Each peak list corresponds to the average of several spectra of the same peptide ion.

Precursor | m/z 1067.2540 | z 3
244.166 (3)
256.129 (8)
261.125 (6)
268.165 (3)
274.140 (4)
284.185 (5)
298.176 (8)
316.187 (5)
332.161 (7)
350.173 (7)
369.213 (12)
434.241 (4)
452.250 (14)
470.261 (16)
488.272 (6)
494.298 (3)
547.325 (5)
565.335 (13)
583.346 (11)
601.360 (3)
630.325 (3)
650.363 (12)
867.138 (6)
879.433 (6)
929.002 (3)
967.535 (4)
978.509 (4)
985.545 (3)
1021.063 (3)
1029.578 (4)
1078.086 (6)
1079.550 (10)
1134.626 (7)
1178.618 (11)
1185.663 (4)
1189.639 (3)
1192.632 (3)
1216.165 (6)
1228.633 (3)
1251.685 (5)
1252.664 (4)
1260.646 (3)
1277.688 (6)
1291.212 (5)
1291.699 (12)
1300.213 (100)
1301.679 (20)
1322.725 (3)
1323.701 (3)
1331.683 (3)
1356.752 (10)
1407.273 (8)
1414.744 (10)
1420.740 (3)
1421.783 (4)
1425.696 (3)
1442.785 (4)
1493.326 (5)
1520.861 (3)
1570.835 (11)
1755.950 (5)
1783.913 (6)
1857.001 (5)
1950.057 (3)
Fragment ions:
650.363,y5
879.433,y7
978.509,y8
1079.550,y9
1178.618,y10
1277.688,y11
1414.744,y12
1570.835,y14
1755.950,y16
1857.001,y17
929.002,y17(2+)
985.545,y18(2+)
1021.063,y19(2+)
1078.086,y20(2+)
1134.626,y21(2+)
1216.165,y22(2+)
1251.685,y23(2+)
1300.213,y24(2+)
1356.752,y25(2+)
1407.273,y26(2+)
1442.785,y27(2+)
1493.326,y28(2+)
316.187,b3
488.272,b5
601.360,b6
1291.699,y24-NH3(2+)
298.176,b3-H2O
369.213,b4-H2O
470.261,b5-H2O
583.346,b6-H2O
256.129,int TAT-H2O
274.140,int TAT
332.161,int PAY
630.325,int PAYLNA
Candidate: TLTATLPAYLNALTGKGVHVVTVNDYLAQR (high)
Molecular formula: C144H235N39O43 | Intensity explained: 68% | Bond coverage: 21 of 29 | Protein match: Protein translocase subunit SecA (secA, P10408) | Location: 109-138 | Taxon: Escherichia coli

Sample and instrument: Derived from Escherichia coli. Precursor fragmentation: HCD.